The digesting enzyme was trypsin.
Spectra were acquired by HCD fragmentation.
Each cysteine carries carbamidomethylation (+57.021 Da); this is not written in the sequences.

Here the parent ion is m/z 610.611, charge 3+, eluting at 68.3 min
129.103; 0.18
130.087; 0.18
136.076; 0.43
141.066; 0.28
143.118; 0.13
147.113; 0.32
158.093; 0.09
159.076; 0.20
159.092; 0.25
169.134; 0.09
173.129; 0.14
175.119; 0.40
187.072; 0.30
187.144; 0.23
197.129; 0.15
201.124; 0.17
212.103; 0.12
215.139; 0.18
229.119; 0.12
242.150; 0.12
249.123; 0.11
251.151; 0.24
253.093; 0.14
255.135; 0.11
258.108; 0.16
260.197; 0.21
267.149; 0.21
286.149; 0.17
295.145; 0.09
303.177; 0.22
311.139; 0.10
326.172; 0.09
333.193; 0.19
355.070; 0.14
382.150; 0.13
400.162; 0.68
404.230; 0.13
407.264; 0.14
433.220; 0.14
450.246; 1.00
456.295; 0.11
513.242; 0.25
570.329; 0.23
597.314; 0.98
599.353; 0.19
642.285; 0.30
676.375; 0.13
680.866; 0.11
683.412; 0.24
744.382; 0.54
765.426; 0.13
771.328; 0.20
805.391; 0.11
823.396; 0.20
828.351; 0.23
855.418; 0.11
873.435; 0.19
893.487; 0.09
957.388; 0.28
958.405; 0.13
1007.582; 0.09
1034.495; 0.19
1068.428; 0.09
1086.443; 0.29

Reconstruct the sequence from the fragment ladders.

The 3+ precursor at m/z 610.611 corresponds to a neutral mass of 1828.811 Da.

y series, read from the C-terminus, beginning at water plus a proton (19.018):
y1 175.119: +156.101 = R
y2 303.177: +128.058 = Q
y3 450.246: +147.069 = F
y4 597.314: +147.068 = F
y5 744.382: +147.068 = F
y6 873.435: +129.053 = E
Subtracting the last y ion from MH+: 956.38 = a stretch that the mass alone does not identify

Series: b; read from: N-terminus; start: a proton (1.007):
b ion 400.162: +399.155 = a stretch that the mass alone does not identify
b ion 513.242: +113.080 = L/I
b ion 642.285: +129.043 = E
b ion 771.328: +129.043 = E
b ion 828.351: +57.023 = G
b ion 957.388: +129.037 = E
b ion 1086.443: +129.055 = E

Sequence with mass gaps: <gap 399.155>LEEGEEFFFQR. Leu and Ile weigh the same, so both are written L.

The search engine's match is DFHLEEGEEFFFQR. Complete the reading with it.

- DFH: calculated 399.154, observed 399.155
Its calculated mass is 1828.806 Da, and the precursor gives 1828.811.

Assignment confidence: 0.99
Assigned peaks: 450.246 is y3, 597.314 is y4, 400.162 is b3, 744.382 is y5, 175.119 is y1, 187.072 is int EG, 642.285 is b5, 1086.443 is b9, 957.388 is b8, 513.242 is b4, 251.151 is int HL, 828.351 is b7, 303.177 is y2, 267.149 is int FF-CO, 771.328 is b6, 159.076 is int EG-CO, 873.435 is y6, 286.149 is y2-NH3, 433.220 is y3-NH3, 382.150 is b3-H2O, 855.418 is y6-H2O, 158.093 is y1-NH3, 1068.428 is b9-H2O, 295.145 is int FF